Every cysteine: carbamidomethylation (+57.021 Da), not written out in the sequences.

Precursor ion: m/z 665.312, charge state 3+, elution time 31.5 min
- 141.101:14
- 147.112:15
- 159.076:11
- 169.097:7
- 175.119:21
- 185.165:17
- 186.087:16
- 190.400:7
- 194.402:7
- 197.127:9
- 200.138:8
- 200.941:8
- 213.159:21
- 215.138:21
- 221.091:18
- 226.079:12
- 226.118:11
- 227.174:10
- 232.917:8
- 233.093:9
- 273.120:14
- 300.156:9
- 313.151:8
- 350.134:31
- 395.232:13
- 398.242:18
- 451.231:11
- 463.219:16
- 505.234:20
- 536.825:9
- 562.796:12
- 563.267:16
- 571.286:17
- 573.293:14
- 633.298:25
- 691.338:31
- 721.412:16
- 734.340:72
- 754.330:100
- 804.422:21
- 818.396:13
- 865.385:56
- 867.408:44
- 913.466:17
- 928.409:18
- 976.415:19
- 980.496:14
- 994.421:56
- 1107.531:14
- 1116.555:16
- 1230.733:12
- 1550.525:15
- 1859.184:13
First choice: ASNAGGVATSALEMTQNSER
Chance of being right: 0.90
Other candidates: none in contention
Mods: none | Calculated mass: 1992.9171 Da | Explained intensity: 31% | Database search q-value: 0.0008 | Protein match: Glutamate dehydrogenase (HMP0721_0785, E6MFM4) | Protein's organism: Pseudoramibacter alactolyticus | Precursor neutral mass: 1992.914 Da | Residues the ladder does not order: A1-S2, A4-A11, N17-E19
Fragment ions: y6 (734.34), y8 (994.42), y7 (865.39), y5 (633.30), y1 (175.12), y4 (505.23), y8-H2O (976.42), internal AGG (186.09), b3 (273.12), y9 (1107.53), b2 (159.08)

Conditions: Organisms in this study: Anaerostipes caccae and Pseudoramibacter alactolyticus. Protease: trypsin. Mass spectrometer: Q Exactive. Fragmentation method: HCD.